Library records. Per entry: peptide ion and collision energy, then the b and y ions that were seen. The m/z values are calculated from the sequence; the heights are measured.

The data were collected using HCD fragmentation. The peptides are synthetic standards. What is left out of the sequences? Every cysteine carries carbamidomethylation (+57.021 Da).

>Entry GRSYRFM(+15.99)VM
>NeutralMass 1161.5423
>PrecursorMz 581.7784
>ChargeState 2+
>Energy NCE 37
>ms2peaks
	150.058=100.0 <y1>
	214.130=35.7 <b2>
	249.127=51.6 <y2>
	301.162=12.3 <b3>
	310.667=80.2 <b5^2+>
	384.201=16.0 <b6^2+>
	457.719=9.0 <b7^2+>
	464.225=16.7 <b4>
	507.253=21.8 <b8^2+>
	767.395=7.8 <b6>
	862.395=7.4 <y6>
	949.427=15.9 <y7>

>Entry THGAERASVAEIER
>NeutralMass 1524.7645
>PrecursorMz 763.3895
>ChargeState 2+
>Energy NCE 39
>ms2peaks
	175.119=100.0 <y1>
	239.114=72.2 <b2>
	296.135=26.9 <b3>
	304.162=9.1 <y2>
	367.172=7.8 <b4>
	405.696=5.7 <b8^2+>
	417.246=30.2 <y3>
	455.230=4.4 <b9^2+>
	490.749=10.9 <b10^2+>
	496.215=5.2 <b5>
	515.786=15.9 <y9^2+>
	546.288=6.0 <y4>
	555.270=19.2 <b11^2+>
	580.307=3.4 <y10^2+>
	617.325=10.9 <y5>
	644.336=13.7 <y12^2+>
	652.316=8.5 <b6>
	712.866=13.5 <y13^2+>
	716.394=14.3 <y6>
	803.426=12.8 <y7>
	810.385=3.3 <b8>
	874.463=26.2 <y8>
	909.454=4.4 <b9>
	980.491=10.7 <b10>
	1109.533=35.9 <b11>
	1222.617=6.1 <b12>
	1351.660=7.8 <b13>

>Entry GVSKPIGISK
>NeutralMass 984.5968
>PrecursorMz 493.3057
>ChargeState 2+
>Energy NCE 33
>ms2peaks
	147.113=12.6 <y1>
	157.097=14.1 <b2>
	234.145=28.3 <y2>
	244.129=3.7 <b3>
	307.697=3.5 <y6^2+>
	347.229=3.2 <y3>
	371.745=4.6 <y7^2+>
	404.250=15.3 <y4>
	415.261=9.7 <y8^2+>
	464.795=3.1 <y9^2+>
	469.277=1.8 <b5>
	517.334=4.5 <y5>
	582.361=1.6 <b6>
	614.387=100.0 <y6>
	639.382=8.8 <b7>
	742.482=8.7 <y7>
	752.466=7.5 <b8>
	829.514=38.2 <y8>
	839.499=2.9 <b9>

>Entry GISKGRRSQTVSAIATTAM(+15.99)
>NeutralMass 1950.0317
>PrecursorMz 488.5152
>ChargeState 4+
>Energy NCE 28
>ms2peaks
	166.053=60.8 <y1>
	171.113=1.8 <b2>
	237.090=22.4 <y2>
	338.138=5.5 <y3>
	357.872=1.6 <b10^3+>
	390.895=2.4 <b11^3+>
	419.906=5.8 <b12^3+>
	439.186=4.0 <y4>
	443.585=6.8 <b13^3+>
	481.279=3.4 <b14^3+>
	504.958=4.4 <b15^3+>
	510.223=5.3 <y5>
	536.305=3.6 <b10^2+>
	538.641=1.6 <b16^3+>
	565.305=0.7 <y16^3+>
	585.839=5.1 <b11^2+>
	596.003=0.7 <b18^3+>
	623.307=0.8 <y6>
	629.355=10.7 <b12^2+>
	664.873=100.0 <b13^2+>
	721.415=48.6 <b14^2+>
	756.934=24.4 <b15^2+>
	807.458=4.3 <b16^2+>
	857.982=2.6 <b17^2+>

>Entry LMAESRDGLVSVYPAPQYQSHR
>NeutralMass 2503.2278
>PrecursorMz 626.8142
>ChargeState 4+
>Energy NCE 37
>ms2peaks
	175.119=23.8 <y1>
	245.132=20.3 <b2>
	312.178=5.7 <y2>
	316.169=3.0 <b3>
	399.210=13.5 <y3>
	409.699=4.1 <y6^2+>
	449.226=8.9 <y11^3+>
	458.225=96.2 <y7^2+>
	493.744=10.4 <y8^2+>
	527.268=15.6 <y4>
	542.270=18.9 <y9^2+>
	623.802=14.1 <y10^2+>
	690.332=37.3 <y5>
	730.363=6.8 <y19^3+>
	803.372=2.4 <b7>
	818.390=20.0 <y6>
	860.393=14.1 <b8>
	915.443=100.0 <y7>
	973.477=15.8 <b9>
	986.480=30.0 <y8>
	1072.546=3.5 <b10>
	1083.533=67.4 <y9>
	1159.578=5.8 <b11>
	1246.596=8.2 <y10>
	1258.646=7.0 <b12>
	1345.665=3.2 <y11>

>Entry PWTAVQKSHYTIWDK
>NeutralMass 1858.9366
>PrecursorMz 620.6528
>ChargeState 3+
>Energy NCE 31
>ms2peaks
	147.113=31.9 <y1>
	262.140=27.7 <y2>
	284.139=66.9 <b2>
	385.187=13.7 <b3>
	448.219=32.6 <y3>
	456.224=10.7 <b4>
	481.740=5.7 <y7^2+>
	518.272=5.2 <b9^2+>
	525.256=5.5 <y8^2+>
	555.293=6.0 <b5>
	561.303=9.1 <y4>
	589.304=8.4 <y9^2+>
	599.804=2.7 <b10^2+>
	650.328=5.4 <b11^2+>
	653.333=6.9 <y10^2+>
	662.351=15.9 <y5>
	683.351=3.3 <b6>
	702.867=15.7 <y11^2+>
	706.870=5.7 <b12^2+>
	738.386=29.3 <y12^2+>
	788.910=100.0 <y13^2+>
	799.909=2.5 <b13^2+>
	811.446=1.4 <b7>
	825.414=19.0 <y6>
	857.423=5.8 <b14^2+>
	881.949=36.6 <y14^2+>
	962.473=8.9 <y7>
	1049.505=19.2 <y8>
	1177.600=9.0 <y9>
	1299.648=1.7 <b11>
	1305.659=6.4 <y10>
	1404.727=1.8 <y11>

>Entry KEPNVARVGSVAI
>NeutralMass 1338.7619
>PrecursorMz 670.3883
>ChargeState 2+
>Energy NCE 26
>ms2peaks
	132.102=6.0 <y1>
	203.139=14.5 <y2>
	258.145=19.5 <b2>
	302.207=0.9 <y3>
	355.198=1.1 <b3>
	389.239=0.6 <y4>
	446.261=1.0 <y5>
	447.761=0.5 <b8^2+>
	469.241=1.0 <b4>
	476.272=17.0 <b9^2+>
	519.788=3.0 <b10^2+>
	541.819=83.2 <y11^2+>
	545.329=1.9 <y6>
	568.309=4.7 <b5>
	569.322=17.9 <b11^2+>
	604.841=31.0 <b12^2+>
	606.341=6.8 <y12^2+>
	639.346=1.4 <b6>
	701.430=3.6 <y7>
	772.468=15.5 <y8>
	795.447=1.8 <b7>
	871.536=7.0 <y9>
	894.516=1.7 <b8>
	951.537=5.9 <b9>
	985.579=4.9 <y10>
	1038.569=0.9 <b10>
	1082.632=100.0 <y11>
	1137.637=2.2 <b11>
	1208.675=0.8 <b12>
	1211.674=9.9 <y12>

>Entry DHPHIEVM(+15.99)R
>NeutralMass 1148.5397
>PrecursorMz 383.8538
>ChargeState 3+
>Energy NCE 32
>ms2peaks
	175.119=20.9 <y1>
	211.115=1.5 <y3^2+>
	244.106=11.9 <b4^2+>
	253.093=100.0 <b2>
	300.648=4.2 <b5^2+>
	322.154=7.9 <y2>
	332.178=1.2 <y5^2+>
	350.146=9.3 <b3>
	365.169=13.5 <b6^2+>
	400.708=39.3 <y6^2+>
	414.704=1.1 <b7^2+>
	421.223=22.0 <y3>
	449.234=16.7 <y7^2+>
	487.205=52.5 <b4>
	550.265=37.3 <y4>
	663.349=24.7 <y5>
	729.331=3.3 <b6>
	800.408=4.3 <y6>